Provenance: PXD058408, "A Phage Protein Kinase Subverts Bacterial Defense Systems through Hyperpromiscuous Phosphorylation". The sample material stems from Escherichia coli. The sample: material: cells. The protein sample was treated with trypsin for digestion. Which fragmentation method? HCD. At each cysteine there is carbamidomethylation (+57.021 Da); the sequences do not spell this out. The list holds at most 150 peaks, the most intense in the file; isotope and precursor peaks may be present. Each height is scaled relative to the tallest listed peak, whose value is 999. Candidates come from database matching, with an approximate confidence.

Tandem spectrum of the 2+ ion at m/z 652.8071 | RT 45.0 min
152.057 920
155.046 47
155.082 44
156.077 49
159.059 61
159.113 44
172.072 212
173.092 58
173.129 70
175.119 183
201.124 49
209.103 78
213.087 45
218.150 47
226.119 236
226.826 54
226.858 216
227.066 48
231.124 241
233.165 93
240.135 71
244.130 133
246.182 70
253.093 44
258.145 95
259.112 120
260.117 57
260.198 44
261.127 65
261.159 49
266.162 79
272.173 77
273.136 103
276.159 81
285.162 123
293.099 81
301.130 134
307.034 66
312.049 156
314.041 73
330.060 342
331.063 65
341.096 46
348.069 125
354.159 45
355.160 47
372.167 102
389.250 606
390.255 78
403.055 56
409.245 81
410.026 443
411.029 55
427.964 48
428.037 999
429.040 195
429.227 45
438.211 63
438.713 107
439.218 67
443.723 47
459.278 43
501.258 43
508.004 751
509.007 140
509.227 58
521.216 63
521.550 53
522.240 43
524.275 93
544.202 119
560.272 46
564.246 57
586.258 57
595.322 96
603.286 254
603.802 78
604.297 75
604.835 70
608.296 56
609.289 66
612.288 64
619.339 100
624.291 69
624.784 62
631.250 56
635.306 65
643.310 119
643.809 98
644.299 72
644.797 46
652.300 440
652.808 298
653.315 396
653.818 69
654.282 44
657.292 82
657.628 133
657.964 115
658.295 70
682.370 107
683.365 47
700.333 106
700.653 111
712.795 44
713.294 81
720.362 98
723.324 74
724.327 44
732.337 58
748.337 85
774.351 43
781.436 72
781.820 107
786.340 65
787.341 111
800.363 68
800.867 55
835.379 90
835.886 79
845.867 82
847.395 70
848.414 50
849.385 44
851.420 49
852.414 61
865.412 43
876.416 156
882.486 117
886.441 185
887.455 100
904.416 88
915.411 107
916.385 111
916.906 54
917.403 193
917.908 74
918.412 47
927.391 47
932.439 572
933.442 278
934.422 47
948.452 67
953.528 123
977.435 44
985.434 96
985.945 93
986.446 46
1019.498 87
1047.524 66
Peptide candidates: {"GGLMPTWGDSQR": "90%"}
Modified residues: none; Calculated monoisotopic mass: 1303.5979 Da; Explained intensity: 9%; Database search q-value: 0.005; Protein match: Translocation and assembly module subunit TamA (tamA, P0ADE5); Residues: 399-410; Precursor neutral mass: 1303.600 Da
Annotated peaks: 653.315 prec^2 M+1, 652.808 prec^2, 175.119 y1, 915.411 b9, 748.337 y6, 644.299 prec-NH3^2, 624.291 y11^2, 653.818 prec^2 M+2, 800.363 b8, 438.211 b5-H2O, 644.797 prec-NH3^2 M+1, 849.385 y7